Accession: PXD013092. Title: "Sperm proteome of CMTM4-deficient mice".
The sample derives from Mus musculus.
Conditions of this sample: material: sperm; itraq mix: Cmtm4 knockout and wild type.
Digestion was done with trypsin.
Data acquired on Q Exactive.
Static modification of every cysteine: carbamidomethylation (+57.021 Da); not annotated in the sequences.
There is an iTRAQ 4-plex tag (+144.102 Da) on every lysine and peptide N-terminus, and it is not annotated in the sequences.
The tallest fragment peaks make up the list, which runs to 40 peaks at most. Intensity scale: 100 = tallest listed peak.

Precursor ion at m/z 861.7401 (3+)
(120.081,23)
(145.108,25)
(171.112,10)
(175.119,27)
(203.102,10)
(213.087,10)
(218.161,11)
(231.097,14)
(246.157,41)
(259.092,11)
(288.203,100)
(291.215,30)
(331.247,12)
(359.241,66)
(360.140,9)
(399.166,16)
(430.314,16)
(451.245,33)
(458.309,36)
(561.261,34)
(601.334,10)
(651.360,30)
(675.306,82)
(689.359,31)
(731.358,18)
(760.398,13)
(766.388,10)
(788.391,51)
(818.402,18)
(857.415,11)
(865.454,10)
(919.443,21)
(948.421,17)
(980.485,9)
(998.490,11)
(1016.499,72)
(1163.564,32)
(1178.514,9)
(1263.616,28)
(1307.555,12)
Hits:
* VDSDNLCTEEIFPTEGAGTDLR - firm, 99%
Modified residues: only the fixed ones; Elemental formula: C105[13C]3H171N28[15N]O42S; Theoretical neutral mass: 2582.1928 Da; Precursor error: +2.2 ppm; Bond coverage: 13 of 21; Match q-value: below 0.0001; Source protein: NADH-ubiquinone oxidoreductase 75 kDa subunit, mitochondrial (Ndufs1, Q91VD9); Location: 361-382; Neutral mass: 2582.198 Da; Stretches of unproven order: V1-D4, T8-E9, G16-D20
Explained peaks:
- y2, 288.20
- b5, 675.31
- y10, 1016.50
- b6, 788.39
- b4, 561.26
- y11, 1163.56
- y7, 689.36
- y1, 175.12
- cleaved tag, 145.11
- immonium F, 120.08
- y9, 919.44
- y8, 818.40
- b7, 948.42
- internal TE, 231.10
- a6, 760.40
- b10, 1307.56
- y10-H2O, 998.49
- internal EE, 259.09
- internal TE-CO, 203.10
- internal TE-H2O, 213.09
- b9, 1178.51
- internal TEE, 360.14